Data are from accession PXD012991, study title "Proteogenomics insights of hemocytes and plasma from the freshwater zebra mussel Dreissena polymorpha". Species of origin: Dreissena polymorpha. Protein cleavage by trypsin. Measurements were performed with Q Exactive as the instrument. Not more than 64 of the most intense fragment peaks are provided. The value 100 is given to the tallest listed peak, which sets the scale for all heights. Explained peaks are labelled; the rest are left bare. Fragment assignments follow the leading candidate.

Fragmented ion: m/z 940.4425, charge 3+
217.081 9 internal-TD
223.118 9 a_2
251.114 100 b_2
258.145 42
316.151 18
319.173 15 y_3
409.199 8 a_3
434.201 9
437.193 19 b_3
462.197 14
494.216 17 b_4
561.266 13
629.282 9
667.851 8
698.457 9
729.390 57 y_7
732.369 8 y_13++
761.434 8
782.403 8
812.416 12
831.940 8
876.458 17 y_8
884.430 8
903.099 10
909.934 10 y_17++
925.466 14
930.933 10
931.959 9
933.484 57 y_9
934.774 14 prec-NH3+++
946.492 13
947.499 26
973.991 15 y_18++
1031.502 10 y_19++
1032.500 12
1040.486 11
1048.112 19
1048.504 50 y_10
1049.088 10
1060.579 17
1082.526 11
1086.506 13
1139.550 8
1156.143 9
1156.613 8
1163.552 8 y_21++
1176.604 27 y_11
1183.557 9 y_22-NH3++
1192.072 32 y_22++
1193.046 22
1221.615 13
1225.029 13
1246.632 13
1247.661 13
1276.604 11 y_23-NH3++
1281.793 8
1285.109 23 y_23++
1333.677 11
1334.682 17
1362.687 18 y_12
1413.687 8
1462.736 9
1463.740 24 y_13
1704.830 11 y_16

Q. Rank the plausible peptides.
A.
1. [+42.0106]-AHWGYTDKNGPSTWKDGFPIAEGSR, probability 99%

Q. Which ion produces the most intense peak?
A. You are looking at b_2 at m/z 251.114, which corresponds to the first 2 residues (AH), charge 1+.

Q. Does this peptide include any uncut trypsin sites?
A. n = 2; after K8 and K15.